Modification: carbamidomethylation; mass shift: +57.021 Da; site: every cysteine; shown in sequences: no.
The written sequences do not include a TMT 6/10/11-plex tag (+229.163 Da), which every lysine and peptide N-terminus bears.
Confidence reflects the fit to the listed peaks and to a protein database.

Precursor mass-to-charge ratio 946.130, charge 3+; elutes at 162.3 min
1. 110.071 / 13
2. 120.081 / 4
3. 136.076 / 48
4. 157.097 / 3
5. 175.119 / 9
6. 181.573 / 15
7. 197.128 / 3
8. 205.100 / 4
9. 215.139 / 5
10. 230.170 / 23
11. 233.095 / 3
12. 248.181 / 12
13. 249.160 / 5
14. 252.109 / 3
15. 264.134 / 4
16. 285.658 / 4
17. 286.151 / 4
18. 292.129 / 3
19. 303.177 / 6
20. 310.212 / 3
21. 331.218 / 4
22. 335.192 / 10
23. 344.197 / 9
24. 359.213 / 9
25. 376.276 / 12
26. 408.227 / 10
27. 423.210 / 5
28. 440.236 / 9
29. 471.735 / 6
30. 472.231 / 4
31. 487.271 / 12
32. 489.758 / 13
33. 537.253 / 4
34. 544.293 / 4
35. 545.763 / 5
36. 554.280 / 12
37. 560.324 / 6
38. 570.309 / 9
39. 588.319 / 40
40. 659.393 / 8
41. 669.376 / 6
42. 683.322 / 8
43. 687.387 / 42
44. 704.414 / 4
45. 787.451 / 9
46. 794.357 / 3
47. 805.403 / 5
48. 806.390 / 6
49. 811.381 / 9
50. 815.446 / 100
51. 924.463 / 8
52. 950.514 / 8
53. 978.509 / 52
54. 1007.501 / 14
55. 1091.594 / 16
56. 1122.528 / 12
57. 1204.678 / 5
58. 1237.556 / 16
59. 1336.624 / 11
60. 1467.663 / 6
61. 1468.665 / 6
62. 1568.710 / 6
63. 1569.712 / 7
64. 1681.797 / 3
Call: EQTVQYILTM[Oxidation]VDDMLQENHQR (prob. 0.50) / EQTVQYILTMVDDM[Oxidation]LQENHQR (prob. 0.45)
Positional isomers that this scan does not fully resolve.
Source protein: V-type proton ATPase subunit H (Atp6v1h, Q8BVE3)
Protein positions: 87-107
Neutral mass: 2835.368 Da
Peak identities for the leading candidate: b5 815.446, b6 978.509, immonium Y 136.076, b4 687.387, b3 588.319, cleaved tag 230.170, b7 1091.594, immonium H 110.071, y4 554.280, b2 487.271, a5 787.451, b3-H2O 570.309, y1 175.119, y6 811.381, y3 440.236, b1 359.213, a4 659.393, a6 950.514, y7 924.463, y5 683.322, y13-CH4SO isotope 1569.712, a3 560.324, y12-CH4SO isotope 1468.665, y2 303.177, y13-CH4SO 1568.710, b4-H2O 669.376, y12-CH4SO 1467.663, b8 1204.678, LT internal 215.139, y3-NH3 423.210, y4-NH3 537.253, QY-CO internal 264.134, a1 331.218, y2-NH3 286.151, y6-NH3 794.357, QY internal 292.129, LT-H2O internal 197.128, y14-CH4SO 1681.797, NH internal 252.109

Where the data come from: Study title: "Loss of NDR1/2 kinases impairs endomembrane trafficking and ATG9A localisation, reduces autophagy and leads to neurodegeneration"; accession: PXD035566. Organism of origin: Mus musculus. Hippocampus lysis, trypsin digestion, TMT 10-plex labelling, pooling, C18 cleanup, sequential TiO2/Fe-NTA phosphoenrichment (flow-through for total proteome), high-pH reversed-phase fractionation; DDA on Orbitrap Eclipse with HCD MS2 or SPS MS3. Sample conditions: strain: C57BL/6J background; material: hippocampus; time: postnatal day 20; extract: total proteome (phospho-enrichment flow-through), high-pH reversed-phase fraction; tmt mix: 5 control and 5 Ndr1/2 double knockout hippocampi; fraction: high-pH fraction 4. Enzyme used for proteolysis: trypsin. MS instrument: Orbitrap Eclipse | fragmentation: HCD.